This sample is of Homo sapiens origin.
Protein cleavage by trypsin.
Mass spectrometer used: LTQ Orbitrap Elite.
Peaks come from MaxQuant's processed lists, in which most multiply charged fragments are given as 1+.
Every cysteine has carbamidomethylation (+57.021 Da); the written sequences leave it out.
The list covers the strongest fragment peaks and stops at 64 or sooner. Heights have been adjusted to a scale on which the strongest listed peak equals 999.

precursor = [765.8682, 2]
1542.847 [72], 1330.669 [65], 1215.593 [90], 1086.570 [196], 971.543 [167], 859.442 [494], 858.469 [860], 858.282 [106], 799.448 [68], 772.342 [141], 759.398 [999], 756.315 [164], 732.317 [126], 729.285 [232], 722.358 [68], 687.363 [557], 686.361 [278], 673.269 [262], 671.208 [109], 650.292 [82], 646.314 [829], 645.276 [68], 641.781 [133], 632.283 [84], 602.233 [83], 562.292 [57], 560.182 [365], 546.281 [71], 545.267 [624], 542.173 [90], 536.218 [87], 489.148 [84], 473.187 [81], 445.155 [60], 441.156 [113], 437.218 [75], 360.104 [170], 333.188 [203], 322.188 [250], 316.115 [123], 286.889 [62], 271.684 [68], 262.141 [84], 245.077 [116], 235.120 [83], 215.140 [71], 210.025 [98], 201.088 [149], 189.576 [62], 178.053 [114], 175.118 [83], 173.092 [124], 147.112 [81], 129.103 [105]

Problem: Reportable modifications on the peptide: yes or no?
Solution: Negative.

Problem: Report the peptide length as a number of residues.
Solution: A total of 14 residues.

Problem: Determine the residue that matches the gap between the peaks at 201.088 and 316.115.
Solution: gap=115.027; residue=aspartate (D); residue mass=115.027

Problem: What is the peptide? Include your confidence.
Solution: AEDEDIVLTPDGTR [99%]

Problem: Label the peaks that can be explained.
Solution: a2+ 173.092 | y1+ 175.118 | b2+ 201.088 | internal LT 215.140 | internal ED 245.077 | b3+ 316.115 | y3+ 333.188 | internal DED 360.104 | b4+ 445.155 | internal DEDI 473.187 | internal EDED 489.148 | b5-H2O+ 542.173 | y5+ 545.267 | b5+ 560.182 | a6+ 645.276 | y6+ 646.314 | b6+ 673.269 | y7+ 759.398 | b7+ 772.342 | y8+ 858.469 | y9+ 971.543 | y10+ 1086.570 | y12+ 1330.669

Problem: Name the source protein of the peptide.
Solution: Partitioning defective 3 homolog (PARD3, Q8TEW0), residues 571 to 584.

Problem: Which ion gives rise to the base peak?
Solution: m/z 759.398 is identified as y7+, representing the last 7 residues (LTPDGTR), charge 1+.

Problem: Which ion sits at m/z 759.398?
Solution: m/z 759.398 is identified as y7+, representing the last 7 residues (LTPDGTR), charge 1+.